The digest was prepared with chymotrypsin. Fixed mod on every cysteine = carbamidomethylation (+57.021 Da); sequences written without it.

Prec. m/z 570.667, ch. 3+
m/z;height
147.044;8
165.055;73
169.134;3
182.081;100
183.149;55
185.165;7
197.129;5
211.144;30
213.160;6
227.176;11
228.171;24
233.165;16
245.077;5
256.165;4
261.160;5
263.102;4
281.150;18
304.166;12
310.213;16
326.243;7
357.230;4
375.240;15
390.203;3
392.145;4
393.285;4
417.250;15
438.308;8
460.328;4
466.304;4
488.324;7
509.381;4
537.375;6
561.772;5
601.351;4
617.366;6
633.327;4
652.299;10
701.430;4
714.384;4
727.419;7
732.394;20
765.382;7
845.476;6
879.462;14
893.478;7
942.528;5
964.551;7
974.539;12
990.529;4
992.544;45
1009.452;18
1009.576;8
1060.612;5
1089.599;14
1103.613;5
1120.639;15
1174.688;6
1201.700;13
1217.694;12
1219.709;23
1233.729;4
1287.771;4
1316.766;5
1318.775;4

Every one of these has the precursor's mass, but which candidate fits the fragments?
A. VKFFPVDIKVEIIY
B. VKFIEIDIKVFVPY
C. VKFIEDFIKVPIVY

Choice C, VKFIEDFIKVPIVY. Number of matched b and y ions: 3 for A, 6 for B and 12 for C.

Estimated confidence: 99%
Fragment annotation: internal-VP-CO = 169.134 | y1 = 182.081 | internal-IV-CO = 185.165 | internal-VP = 197.129 | b2-NH3 = 211.144 | internal-IV = 213.160 | b2 = 228.171 | internal-FI-CO = 233.165 | internal-ED = 245.077 | internal-FI = 261.160 | internal-DF = 263.102 | y2 = 281.150 | internal-VPI = 310.213 | b3-H2O = 357.230 | b3 = 375.240 | internal-FIE = 390.203 | internal-EDF = 392.145 | internal-IKVP = 438.308 | a4 = 460.328 | b4 = 488.324 | b10-H2O^2 = 601.351 | b5 = 617.366 | y6-NH3 = 701.430 | b6-H2O = 714.384 | b6 = 732.394 | b7 = 879.462 | a8 = 964.551 | b8-H2O = 974.539 | b8 = 992.544 | b9-NH3 = 1103.613 | b9 = 1120.639 | b10-H2O = 1201.700 | b10 = 1219.709 | b11 = 1316.766